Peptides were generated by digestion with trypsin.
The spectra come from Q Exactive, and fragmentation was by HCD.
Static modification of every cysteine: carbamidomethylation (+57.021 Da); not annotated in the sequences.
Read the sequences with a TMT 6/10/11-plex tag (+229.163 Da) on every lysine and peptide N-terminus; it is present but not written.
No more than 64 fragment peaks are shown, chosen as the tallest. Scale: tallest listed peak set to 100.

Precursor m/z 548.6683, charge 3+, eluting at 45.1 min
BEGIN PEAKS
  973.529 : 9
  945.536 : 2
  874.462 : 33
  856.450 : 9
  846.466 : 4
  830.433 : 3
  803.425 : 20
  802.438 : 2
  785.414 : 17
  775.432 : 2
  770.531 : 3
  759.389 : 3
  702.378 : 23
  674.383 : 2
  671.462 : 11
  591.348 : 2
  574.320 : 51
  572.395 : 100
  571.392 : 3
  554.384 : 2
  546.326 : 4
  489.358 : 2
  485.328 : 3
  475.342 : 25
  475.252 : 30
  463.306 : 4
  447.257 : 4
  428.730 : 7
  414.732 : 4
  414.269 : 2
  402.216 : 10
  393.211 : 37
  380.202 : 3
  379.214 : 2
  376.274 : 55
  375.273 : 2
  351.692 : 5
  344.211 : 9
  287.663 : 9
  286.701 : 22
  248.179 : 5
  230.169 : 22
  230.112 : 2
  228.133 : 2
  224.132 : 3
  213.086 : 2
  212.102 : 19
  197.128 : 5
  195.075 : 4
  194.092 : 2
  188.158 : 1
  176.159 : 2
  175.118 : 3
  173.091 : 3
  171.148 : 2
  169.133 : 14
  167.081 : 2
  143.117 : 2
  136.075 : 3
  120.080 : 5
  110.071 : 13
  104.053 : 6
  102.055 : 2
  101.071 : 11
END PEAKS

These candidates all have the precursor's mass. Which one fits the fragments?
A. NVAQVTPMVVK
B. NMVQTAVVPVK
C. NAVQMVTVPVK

The answer is B. For the b and y ions, the match counts are 3 for A, 13 for B and 7 for C.

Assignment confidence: confident
Fragment assignments:
376.274: y(1)+ +K
475.342: y(2)+ +V
572.395: y(3)+ +P
286.701: y(3)++
671.462: y(4)+ +V
770.531: y(5)+ +V
344.211: b(1)+ +N
475.252: b(2)+ +M
574.320: b(3)+ +V
702.378: b(4)+ +Q
803.425: b(5)+ +T
874.462: b(6)+ +A
973.529: b(7)+ +V
554.384: y(3)-H2O+
785.414: b(5)-H2O+
856.450: b(6)-H2O+
447.257: a(2)+
546.326: a(3)+
674.383: a(4)+
775.432: a(5)+
846.466: a(6)+
945.536: a(7)+
169.133: int. VP-CO
173.091: int. TA
197.128: int. VP
212.102: int. QT-H2O
228.133: int. VQ
230.112: int. QT
101.071: Q immonium
104.053: M immonium
230.169: whole tag